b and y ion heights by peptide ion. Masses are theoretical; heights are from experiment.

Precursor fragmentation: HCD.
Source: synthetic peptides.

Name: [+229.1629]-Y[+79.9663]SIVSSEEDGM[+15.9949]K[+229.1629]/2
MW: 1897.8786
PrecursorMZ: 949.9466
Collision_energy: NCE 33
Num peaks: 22
376.2757 52 y1
473.1999 51 b1
523.3112 5 y2
560.2319 31 b2
580.3326 100 y3
673.3160 66 b3
695.3596 13 y4
772.3844 95 b4
824.4022 15 y5
859.4164 15 b5
946.4484 5 b6
953.4447 6 y6
1040.4768 14 y7
1075.4910 14 b7
1127.5088 31 y8
1204.5336 15 b8
1226.5771 16 y9
1319.5605 83 b9
1339.6613 3 y10
1376.5820 6 b10
1426.6932 9 y11
1523.6174 4 b11

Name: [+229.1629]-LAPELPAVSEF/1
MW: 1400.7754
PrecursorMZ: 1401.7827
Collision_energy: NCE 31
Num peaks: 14
343.2543 37 b1
414.2914 77 b2
511.3441 3 b3
640.3867 99 b4
649.3192 27 y6
753.4708 100 b5
762.4033 7 y7
850.5236 8 b6
921.5607 36 b7
988.4986 14 y9
1020.6291 33 b8
1059.5356 3 y10
1107.6611 9 b9
1236.7037 11 b10

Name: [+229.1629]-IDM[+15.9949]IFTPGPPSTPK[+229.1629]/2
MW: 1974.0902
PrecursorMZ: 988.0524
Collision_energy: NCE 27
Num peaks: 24
343.2543 14 b1
376.2757 5 y1
458.2812 39 b2
473.3285 90 y2
505.2976 3 y8^2
555.8215 2 y9^2
574.3762 11 y3
605.3166 8 b3
661.4082 2 y4
718.4007 17 b4
758.4610 5 y5
855.5137 23 y6
865.4691 21 b5
912.5352 9 y7
966.5168 85 b6
1009.5880 100 y8
1110.6356 11 y9
1120.5909 8 b8
1257.7041 8 y10
1370.7881 2 y11
1401.7285 2 b11
1502.7762 7 b12
1517.8235 3 y12
1632.8505 1 y13

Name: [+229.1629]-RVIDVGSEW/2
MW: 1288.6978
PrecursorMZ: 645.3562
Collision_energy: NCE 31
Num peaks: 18
205.0972 28 y1
334.1397 3 y2
357.2290 74 b4^2
386.2713 4 b1
406.7632 9 b5^2
421.1718 1 y3
435.2740 11 b6^2
478.1932 1 y4
478.7899 24 b7^2
485.3397 3 b2
543.3113 100 b8^2
577.2617 7 y5
598.4238 6 b3
713.4507 43 b4
812.5192 9 b5
869.5406 15 b6
956.5726 19 b7
1085.6152 42 b8

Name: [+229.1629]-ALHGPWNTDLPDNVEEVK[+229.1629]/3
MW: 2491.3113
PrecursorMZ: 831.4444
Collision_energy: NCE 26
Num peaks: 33
301.2073 1 b1
304.6895 1 b4^2
376.2757 20 y1
414.2914 3 b2
446.2556 5 b6^2
475.3441 14 y2
503.2770 12 b7^2
551.3503 13 b3
553.8008 8 b8^2
579.8138 43 y8^2
604.3867 17 y3
608.3718 6 b4
611.3143 100 b9^2
636.3558 7 y9^2
667.8564 77 b10^2
716.3828 4 b11^2
733.4293 36 y4
773.8962 9 b12^2
830.9177 14 b13^2
880.4519 16 b14^2
891.5038 2 b6
944.9732 4 b15^2
946.5406 6 y6
971.4914 1 y15^2
1005.5468 1 b7
1009.4945 3 b16^2
1059.0287 2 b17^2
1061.5676 3 y7
1158.6204 31 y8
1221.6213 4 b9
1271.7045 3 y9
1334.7054 9 b10
1386.7314 1 y10

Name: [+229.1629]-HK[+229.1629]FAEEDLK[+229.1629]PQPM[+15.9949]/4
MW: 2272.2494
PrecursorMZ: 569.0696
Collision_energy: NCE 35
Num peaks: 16
166.0532 16 y1
263.1060 97 y2
362.7471 4 b2^2
367.2291 2 b1
436.2813 4 b3^2
439.2397 1 b7^3
471.7999 5 b4^2
488.2173 10 y4
536.3212 6 b5^2
596.0204 100 b9^3
600.8425 3 b6^2
628.3713 5 b10^3
658.3560 25 b7^2
671.0575 40 b11^3
714.8980 9 b8^2
893.5270 1 b9^2

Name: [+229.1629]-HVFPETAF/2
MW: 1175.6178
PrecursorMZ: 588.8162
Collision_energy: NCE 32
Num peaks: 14
166.0863 14 y1
237.1234 6 y2
338.1711 2 y3
355.7130 3 b4^2
367.2291 12 b1
420.2343 10 b5^2
466.2975 30 b2
470.7581 5 b6^2
506.2767 5 b7^2
564.2664 5 y5
613.3660 100 b3
839.4613 17 b5
940.5090 7 b6
1011.5461 3 b7

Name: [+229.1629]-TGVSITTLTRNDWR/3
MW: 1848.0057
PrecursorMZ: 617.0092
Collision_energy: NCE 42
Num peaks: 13
175.1190 25 y1
331.2179 5 b1
361.1983 100 y2
388.2393 8 b2
476.2252 1 y3
487.3078 15 b3
574.3398 27 b4
590.2681 2 y4
630.3797 2 b10^2
687.4238 7 b5
744.9146 11 b12^2
788.4716 3 b6
889.5192 2 b7